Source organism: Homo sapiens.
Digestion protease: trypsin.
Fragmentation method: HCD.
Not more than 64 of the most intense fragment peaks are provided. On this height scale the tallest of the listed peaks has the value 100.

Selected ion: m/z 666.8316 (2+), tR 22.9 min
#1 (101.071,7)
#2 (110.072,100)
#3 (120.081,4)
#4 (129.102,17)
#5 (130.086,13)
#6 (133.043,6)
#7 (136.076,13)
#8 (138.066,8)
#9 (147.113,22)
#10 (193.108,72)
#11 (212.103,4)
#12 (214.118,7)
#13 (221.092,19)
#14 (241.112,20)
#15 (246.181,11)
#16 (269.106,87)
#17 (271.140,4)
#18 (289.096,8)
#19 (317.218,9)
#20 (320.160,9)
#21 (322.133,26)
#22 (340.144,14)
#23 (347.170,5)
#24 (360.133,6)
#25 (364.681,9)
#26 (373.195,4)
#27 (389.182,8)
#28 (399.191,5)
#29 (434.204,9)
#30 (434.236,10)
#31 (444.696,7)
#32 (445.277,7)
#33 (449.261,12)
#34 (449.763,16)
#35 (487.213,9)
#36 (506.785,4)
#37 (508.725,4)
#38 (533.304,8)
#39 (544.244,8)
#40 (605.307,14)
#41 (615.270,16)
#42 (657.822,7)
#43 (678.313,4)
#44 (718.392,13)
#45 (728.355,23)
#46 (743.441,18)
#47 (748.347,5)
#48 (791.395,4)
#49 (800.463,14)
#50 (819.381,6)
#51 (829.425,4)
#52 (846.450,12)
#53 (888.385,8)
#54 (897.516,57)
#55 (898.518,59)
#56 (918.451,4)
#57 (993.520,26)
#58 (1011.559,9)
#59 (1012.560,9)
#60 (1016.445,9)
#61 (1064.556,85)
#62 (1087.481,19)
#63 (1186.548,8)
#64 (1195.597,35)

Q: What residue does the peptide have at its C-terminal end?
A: The residue is lysine (K).

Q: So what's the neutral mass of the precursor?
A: That works out to 1331.649 Da: (m/z − 1.00728) × 2.

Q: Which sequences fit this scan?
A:
  HMAFQLC[+57.0215]QAVK - 99%

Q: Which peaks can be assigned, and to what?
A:
- y1 +K, 147.113
- y2 +V, 246.181
- y3 +A, 317.218
- y4 +Q, 445.277
- y5 +C[+57.0215], 605.307
- y6 +L, 718.392
- y7 +Q, 846.450
- y8 +F, 993.520
- y9 +A, 1064.556
- y10 +M, 1195.597
- b2 +HM, 269.106
- b3 +A, 340.144
- b4 +F, 487.213
- b5 +Q, 615.270
- b6 +L, 728.355
- b6^2, 364.681
- b7 +C[+57.0215], 888.385
- b7^2, 444.696
- b8 +Q, 1016.445
- b8^2, 508.725
- b9 +A, 1087.481
- b9^2, 544.244
- b10 +V, 1186.548
- y1-H2O, 129.102
- y1-NH3, 130.086
- y7-NH3, 829.425
- b3-H2O, 322.133
- a2, 241.112
- p-H2O^2, 657.822
- internal C[+57.0215]Q, 289.096
- internal AFQ, 347.170
- internal C[+57.0215]QA, 360.133
- imm(Q), 101.071
- imm(H), 110.072
- imm(F), 120.081
- imm(C(cam)), 133.043

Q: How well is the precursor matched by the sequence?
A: The mass error is +0.6 ppm, as the calculated m/z is 666.8312.

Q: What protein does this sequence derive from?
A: Dual specificity protein kinase CLK2 (CLK2, P49760), residues 269 to 279.

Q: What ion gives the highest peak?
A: The peak at m/z 110.072 is assigned to imm(H), which represents the immonium ion of histidine.